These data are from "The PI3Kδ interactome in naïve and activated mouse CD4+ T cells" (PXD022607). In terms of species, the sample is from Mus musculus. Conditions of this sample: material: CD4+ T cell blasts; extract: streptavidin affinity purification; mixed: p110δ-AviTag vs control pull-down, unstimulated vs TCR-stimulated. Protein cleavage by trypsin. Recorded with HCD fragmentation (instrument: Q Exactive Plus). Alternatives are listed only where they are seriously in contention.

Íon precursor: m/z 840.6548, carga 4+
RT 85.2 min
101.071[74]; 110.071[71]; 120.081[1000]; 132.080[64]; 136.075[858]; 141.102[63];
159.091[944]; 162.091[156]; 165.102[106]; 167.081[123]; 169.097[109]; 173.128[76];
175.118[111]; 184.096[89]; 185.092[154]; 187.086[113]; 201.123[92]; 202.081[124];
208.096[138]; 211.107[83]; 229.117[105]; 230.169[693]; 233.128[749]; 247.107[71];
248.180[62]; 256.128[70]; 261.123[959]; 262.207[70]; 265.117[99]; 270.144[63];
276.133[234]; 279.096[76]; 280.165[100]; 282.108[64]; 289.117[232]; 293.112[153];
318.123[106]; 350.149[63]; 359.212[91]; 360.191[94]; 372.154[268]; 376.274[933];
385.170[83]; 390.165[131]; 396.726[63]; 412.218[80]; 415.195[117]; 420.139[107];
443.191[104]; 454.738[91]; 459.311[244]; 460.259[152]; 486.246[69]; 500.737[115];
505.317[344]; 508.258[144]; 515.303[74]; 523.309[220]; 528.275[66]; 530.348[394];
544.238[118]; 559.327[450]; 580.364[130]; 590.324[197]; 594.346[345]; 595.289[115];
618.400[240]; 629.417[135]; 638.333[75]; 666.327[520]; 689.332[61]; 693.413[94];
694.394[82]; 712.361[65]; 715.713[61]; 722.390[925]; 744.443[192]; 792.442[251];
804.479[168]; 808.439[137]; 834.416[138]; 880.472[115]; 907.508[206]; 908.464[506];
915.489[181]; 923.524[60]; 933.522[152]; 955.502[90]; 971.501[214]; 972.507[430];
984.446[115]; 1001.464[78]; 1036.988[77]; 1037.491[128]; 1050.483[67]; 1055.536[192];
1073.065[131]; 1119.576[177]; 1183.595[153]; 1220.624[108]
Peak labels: {"376.274": "y1+", "523.309": "y2+", "594.346": "y3+", "693.413": "y4+", "808.439": "y5+", "971.501": "y6+", "359.212": "b1+", "460.259": "b2+", "559.327": "b3+", "722.390": "b4+", "908.464": "b5+", "1055.536": "b6+", "1183.595": "b7+", "459.311": "y2-CH4SO+", "530.348": "y3-CH4SO+", "629.417": "y4-CH4SO+", "744.443": "y5-CH4SO+", "907.508": "y6-CH4SO+", "694.394": "a4+", "880.472": "a5+", "412.218": "internal PSLN", "415.195": "internal NSNV", "101.071": "imm. Q", "120.081": "imm. F", "136.075": "imm. Y", "159.091": "imm. W", "230.169": "tag ion"}
Top hit: (+229.16)-ETVYWFQYESDPSLNSNVYDVAM(+15.99)K(+229.16)
Reliability: confident, 99%
Mods: a TMT 6/10/11-plex tag on the N-terminus, oxidation on M23 and a TMT 6/10/11-plex tag on K24
Formula: C147[13C]8H225N31[15N]2O48S
Mass error: -6.2 ppm
Matched intensity: 47%
Bonds covered: 13 of 23
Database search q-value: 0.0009
Protein: Deubiquitinating protein VCPIP1 (Vcpip1, Q8CDG3)
Position in protein: 604-627
Neutral mass: 3358.590 Da